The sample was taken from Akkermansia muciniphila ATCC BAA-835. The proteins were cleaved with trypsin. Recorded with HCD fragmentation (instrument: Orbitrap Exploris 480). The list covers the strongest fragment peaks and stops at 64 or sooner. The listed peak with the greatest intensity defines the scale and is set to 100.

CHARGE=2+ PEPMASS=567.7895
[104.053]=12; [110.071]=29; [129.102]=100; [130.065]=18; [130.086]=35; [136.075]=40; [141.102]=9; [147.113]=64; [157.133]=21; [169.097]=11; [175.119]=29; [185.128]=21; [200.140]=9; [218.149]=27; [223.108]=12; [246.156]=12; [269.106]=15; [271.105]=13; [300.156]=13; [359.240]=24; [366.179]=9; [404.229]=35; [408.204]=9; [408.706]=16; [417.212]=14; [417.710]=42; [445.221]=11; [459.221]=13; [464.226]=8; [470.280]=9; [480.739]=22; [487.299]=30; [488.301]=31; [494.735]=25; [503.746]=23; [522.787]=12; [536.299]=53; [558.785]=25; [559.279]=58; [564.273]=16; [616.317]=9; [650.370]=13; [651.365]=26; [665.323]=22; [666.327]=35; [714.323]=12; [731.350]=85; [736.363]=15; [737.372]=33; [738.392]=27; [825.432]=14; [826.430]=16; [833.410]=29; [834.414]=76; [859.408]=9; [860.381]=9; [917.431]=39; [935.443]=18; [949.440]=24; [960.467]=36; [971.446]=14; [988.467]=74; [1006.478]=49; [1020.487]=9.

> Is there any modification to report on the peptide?
No modification to report.

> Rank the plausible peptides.
KAMREDWAK (0.99)

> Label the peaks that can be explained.
129.102 y1-H2O+
731.350 b6+
988.467 b8+
147.113 y1+
559.279 precursor-NH3++
1006.478 y8+
917.431 b7+
960.467 a8+
404.229 y3+
130.086 y1-NH3+
218.149 y2+
494.735 b8++
558.785 precursor-H2O++
503.746 y8++
935.443 y7+
971.446 b8-NH3+
459.221 b7++
714.323 b6-NH3+
104.053 Imm-M
200.140 b2+
366.179 b6++

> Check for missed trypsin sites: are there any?
Total missed: 2 (after K1 and R4).

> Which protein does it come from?
EF hand (AMLFYP55_00593, A0A6N2TU16), residues 184 to 192; number of other genes with the same peptide: 3.

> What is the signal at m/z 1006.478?
Identity of m/z 1006.478: y8+ - the last 8 residues (AMREDWAK), charge 1+.

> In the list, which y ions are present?
y1, y2, y3, y7 and y8.